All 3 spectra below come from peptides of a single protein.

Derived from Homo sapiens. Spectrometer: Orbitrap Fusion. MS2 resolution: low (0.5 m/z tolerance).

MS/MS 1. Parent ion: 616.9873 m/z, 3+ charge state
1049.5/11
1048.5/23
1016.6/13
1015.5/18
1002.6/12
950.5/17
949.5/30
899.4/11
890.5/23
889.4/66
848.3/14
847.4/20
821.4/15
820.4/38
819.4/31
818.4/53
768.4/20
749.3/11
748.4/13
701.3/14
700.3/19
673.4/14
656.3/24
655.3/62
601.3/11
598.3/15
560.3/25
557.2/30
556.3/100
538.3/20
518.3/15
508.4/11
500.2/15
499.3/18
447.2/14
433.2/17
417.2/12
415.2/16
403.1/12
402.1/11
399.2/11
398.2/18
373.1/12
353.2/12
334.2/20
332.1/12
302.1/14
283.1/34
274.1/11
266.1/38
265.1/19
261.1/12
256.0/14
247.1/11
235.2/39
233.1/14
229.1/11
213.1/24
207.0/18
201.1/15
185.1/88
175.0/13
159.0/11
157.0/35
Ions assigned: 283.1 -> y2+, 398.2 -> y3+, 499.3 -> y4+, 556.3 -> y5+, 655.3 -> y6+, 818.4 -> y7+, 889.4 -> y8+, 1002.6 -> y9+, 213.1 -> b2+, 415.2 -> b4+, 700.3 -> b7+, 847.4 -> b8+, 265.1 -> y2-H2O+, 185.1 -> a2+, 601.3 -> a6+, 557.2 -> y5+ 13C, 656.3 -> y6+ 13C, 819.4 -> y7+ 13C, 890.5 -> y8+ 13C
Leading candidate: VLSDVDAFIAYVGTDQK(+8)
Confidence: almost certain

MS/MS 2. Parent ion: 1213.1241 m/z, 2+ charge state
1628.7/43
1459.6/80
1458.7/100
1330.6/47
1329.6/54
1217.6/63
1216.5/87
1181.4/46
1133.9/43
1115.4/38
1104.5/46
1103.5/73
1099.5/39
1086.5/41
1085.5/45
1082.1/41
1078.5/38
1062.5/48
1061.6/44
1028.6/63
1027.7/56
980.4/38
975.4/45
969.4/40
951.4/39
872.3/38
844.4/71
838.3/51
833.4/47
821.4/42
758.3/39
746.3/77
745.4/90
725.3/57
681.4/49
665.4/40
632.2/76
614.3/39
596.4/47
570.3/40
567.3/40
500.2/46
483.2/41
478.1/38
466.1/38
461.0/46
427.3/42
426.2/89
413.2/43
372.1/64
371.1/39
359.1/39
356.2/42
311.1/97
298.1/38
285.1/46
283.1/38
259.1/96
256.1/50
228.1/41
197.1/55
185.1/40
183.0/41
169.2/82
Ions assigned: 256.1 -> y2+, 371.1 -> y3+, 632.2 -> y5+, 745.4 -> y6+, 844.4 -> y7+, 975.4 -> y8+, 1103.5 -> y9+, 1216.5 -> y10+, 1329.6 -> y11+, 665.4 -> y11++, 1458.7 -> y12+, 1628.7 -> y14+, 872.3 -> y15++, 1027.7 -> y18++, 259.1 -> b2+, 372.1 -> b3+, 1078.5 -> b10-H2O+, 1104.5 -> y9+ 13C, 1217.6 -> y10+ 13C, 1330.6 -> y11+ 13C, 1459.6 -> y12+ 13C
Leading candidate: EEIPVNDGIELLQMVLNFDTK(+8)
Confidence: almost certain

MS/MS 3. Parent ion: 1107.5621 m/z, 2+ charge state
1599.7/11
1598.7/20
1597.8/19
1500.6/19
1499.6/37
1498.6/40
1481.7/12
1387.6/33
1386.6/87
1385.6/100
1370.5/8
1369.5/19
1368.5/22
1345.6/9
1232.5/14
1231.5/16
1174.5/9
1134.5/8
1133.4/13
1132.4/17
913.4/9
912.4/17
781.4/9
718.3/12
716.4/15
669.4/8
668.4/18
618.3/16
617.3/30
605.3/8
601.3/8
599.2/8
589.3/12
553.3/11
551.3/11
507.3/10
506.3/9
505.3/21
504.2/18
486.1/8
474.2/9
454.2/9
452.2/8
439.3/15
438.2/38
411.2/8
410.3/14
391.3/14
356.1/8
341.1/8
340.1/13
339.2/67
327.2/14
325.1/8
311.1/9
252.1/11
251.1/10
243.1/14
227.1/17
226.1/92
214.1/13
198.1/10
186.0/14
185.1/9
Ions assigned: 391.3 -> y3+, 505.3 -> y4+, 668.4 -> y5+, 781.4 -> y6+, 912.4 -> y7+, 1174.5 -> y9+, 1385.6 -> y11+, 1498.6 -> y12+, 1597.8 -> y13+, 504.2 -> b4+, 617.3 -> b5+, 716.4 -> b6+, 1481.7 -> y12-NH3+, 486.1 -> b4-H2O+, 599.2 -> b5-H2O+, 251.1 -> a2+, 589.3 -> a5+, 506.3 -> y4+ 13C, 618.3 -> b5+ 13C, 669.4 -> y5+ 13C, 913.4 -> y7+ 13C, 1386.6 -> y11+ 13C, 1499.6 -> y12+ 13C, 1598.7 -> y13+ 13C
Leading candidate: DYPQLVLPNFDMLYNHVK(+8)
Confidence: almost certain

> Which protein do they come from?
Exportin-5 (XPO5, Q9HAV4).

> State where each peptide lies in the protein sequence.
EEIPVNDGIELLQMVLNFDTK (524-544), DYPQLVLPNFDMLYNHVK (614-631), VLSDVDAFIAYVGTDQK (688-704).

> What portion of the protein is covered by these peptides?
56/1204 residues (5%).